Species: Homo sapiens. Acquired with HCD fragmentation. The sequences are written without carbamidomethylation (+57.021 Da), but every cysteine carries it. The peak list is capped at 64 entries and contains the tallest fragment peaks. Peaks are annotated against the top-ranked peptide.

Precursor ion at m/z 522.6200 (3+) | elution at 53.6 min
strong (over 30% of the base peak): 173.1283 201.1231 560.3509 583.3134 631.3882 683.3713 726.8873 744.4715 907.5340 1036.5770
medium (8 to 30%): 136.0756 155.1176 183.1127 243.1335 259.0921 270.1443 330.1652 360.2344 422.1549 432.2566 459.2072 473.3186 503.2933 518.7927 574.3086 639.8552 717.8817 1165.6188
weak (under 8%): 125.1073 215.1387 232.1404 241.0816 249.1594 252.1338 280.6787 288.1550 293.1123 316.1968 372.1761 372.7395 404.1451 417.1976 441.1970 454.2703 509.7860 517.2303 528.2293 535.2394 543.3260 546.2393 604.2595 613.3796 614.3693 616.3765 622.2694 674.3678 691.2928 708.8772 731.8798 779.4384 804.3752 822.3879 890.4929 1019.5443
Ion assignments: 360.2344 [y3], 473.3186 [y4], 560.3509 [y5], 280.6787 [y5^2+], 631.3882 [y6], 316.1968 [y6^2+], 744.4715 [y7], 372.7395 [y7^2+], 907.5340 [y8], 454.2703 [y8^2+], 1036.5770 [y9], 518.7927 [y9^2+], 1165.6188 [y10], 583.3134 [y10^2+], 639.8552 [y11^2+], 683.3713 [y12^2+], 726.8873 [y13^2+], 201.1231 [b2], 288.1550 [b3], 822.3879 [b7], 543.3260 [y5-NH3], 613.3796 [y6-H2O], 1019.5443 [y9-NH3], 509.7860 [y9-H2O^2+], 574.3086 [y10-H2O^2+], 674.3678 [y12-H2O^2+], 717.8817 [y13-H2O^2+], 183.1127 [b2-H2O], 270.1443 [b3-H2O], 804.3752 [b7-H2O], 173.1283 [a2], 215.1387 [internal LE-CO], 241.0816 [internal EE-H2O], 243.1335 [internal LE], 259.0921 [internal EE], 293.1123 [internal EY], 330.1652 [internal SLE], 372.1761 [internal LEE], 404.1451 [internal EEY-H2O], 417.1976 [internal SSLE], 422.1549 [internal EEY], 459.2072 [internal SLEE], 535.2394 [internal LEEY], 136.0756 [imm. Y]
Possible peptides: {"LSSLEEYLASLGRK": "strong"}
PTMs: none | Monoisotopic mass: 1564.8461 Da | Share of listed intensity explained: 88% | Protein match: Neuroglobin (NGB, Q9NPG2) | Residues the ladder does not order: G12-K14